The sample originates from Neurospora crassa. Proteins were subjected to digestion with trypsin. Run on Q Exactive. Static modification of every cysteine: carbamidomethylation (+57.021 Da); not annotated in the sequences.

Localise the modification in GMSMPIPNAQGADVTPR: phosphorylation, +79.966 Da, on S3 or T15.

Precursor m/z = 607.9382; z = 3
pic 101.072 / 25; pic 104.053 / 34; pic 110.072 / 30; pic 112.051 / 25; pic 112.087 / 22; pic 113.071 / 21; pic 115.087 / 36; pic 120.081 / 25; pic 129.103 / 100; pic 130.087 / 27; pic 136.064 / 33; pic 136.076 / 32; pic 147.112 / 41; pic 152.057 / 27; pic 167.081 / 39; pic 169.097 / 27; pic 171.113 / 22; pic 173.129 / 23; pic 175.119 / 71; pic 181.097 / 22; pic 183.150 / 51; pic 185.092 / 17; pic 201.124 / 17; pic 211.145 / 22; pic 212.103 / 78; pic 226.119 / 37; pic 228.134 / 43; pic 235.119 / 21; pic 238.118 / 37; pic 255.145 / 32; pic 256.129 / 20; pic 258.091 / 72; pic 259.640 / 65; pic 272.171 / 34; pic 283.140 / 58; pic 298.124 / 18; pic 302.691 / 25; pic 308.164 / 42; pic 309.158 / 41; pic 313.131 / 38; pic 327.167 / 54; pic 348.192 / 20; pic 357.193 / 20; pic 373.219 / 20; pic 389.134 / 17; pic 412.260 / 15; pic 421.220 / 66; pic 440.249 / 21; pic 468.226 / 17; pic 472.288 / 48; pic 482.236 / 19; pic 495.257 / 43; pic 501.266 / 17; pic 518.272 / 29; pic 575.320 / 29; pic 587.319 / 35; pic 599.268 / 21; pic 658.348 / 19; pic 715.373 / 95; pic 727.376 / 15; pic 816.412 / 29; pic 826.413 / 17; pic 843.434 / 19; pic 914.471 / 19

The ions y4 at 472.288, y5 at 587.319 and y7 at 715.373 fit S3 and not T15. The peptide is GMS(+79.97)MPIPNAQGADVTPR; the site is S3.

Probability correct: 0.99
What each peak is: y1 at 175.119 | y2 at 272.171 | y3 at 373.219 | y4 at 472.288 | y5 at 587.319 | y6 at 658.348 | y7 at 715.373 | y8 at 843.434 | y9 at 914.471 | y2-NH3 at 255.145 | y4-NH3 2+ at 228.134 | y8-NH3 at 826.413 | b3-H3PO4 at 258.091 | b4-H3PO4 at 389.134 | b6-H3PO4 at 599.268 | int(PNA) at 283.140 | immonium Q at 101.072 | immonium M at 104.053 | immonium R-NH3 at 112.087